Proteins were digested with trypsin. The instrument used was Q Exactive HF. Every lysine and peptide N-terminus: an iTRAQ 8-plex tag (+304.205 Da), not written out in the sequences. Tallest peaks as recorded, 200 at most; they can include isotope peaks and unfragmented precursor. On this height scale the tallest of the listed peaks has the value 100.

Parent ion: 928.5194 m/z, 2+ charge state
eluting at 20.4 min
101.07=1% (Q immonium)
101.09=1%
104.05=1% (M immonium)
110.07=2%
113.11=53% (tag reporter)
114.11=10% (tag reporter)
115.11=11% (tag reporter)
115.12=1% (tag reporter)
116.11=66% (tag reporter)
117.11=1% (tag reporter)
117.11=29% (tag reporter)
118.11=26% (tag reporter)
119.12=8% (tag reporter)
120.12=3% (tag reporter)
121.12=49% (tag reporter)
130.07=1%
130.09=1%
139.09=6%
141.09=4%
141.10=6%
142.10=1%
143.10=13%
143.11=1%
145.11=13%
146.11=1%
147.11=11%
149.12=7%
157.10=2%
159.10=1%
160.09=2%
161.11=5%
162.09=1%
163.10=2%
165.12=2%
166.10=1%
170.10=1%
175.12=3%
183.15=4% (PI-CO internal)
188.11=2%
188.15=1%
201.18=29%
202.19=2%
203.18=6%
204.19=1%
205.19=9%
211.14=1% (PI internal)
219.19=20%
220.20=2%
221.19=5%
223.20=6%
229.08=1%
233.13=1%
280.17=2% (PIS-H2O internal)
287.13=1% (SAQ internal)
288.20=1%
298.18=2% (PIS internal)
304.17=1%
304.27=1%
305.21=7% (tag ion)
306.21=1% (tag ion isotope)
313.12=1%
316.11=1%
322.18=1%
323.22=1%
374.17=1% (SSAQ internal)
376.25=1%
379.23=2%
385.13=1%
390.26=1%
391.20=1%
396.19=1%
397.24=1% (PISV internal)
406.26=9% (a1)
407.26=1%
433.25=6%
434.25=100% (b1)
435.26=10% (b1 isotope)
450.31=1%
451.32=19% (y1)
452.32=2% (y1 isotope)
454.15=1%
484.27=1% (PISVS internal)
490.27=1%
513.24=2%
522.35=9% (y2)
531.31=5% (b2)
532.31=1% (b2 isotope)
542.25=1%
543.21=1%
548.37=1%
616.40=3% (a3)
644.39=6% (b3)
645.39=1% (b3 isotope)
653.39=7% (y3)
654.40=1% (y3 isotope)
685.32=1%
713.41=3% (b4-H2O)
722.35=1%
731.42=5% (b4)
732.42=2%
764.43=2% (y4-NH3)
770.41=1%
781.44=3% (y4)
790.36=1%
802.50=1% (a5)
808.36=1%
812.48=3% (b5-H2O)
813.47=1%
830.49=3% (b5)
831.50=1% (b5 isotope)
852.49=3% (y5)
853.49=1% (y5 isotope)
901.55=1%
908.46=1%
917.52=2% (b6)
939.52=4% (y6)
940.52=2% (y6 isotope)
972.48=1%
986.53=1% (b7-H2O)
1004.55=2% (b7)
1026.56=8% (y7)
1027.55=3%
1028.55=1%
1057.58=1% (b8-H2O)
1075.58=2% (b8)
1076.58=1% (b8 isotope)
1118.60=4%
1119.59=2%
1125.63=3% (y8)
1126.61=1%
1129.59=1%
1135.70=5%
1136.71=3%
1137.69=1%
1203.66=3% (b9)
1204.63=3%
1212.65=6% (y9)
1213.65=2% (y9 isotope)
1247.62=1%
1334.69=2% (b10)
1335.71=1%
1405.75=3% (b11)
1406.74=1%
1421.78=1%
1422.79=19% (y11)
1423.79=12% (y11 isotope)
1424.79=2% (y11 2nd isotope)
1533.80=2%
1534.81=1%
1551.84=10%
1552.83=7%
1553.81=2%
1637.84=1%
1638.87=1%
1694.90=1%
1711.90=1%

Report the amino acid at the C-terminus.
Lysine (K).

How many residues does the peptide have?
It has 12 residues.

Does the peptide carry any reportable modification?
No, none to report.

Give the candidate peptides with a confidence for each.
EPISVSSAQMAK
Match probability: 0.99

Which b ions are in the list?
b1, b2, b3, b4, b5, b6, b7, b8, b9, b10 and b11.

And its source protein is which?
Carbonic anhydrase (A0A3Q1FGY0), residues 213 to 224.

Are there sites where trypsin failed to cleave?
No missed cleavages.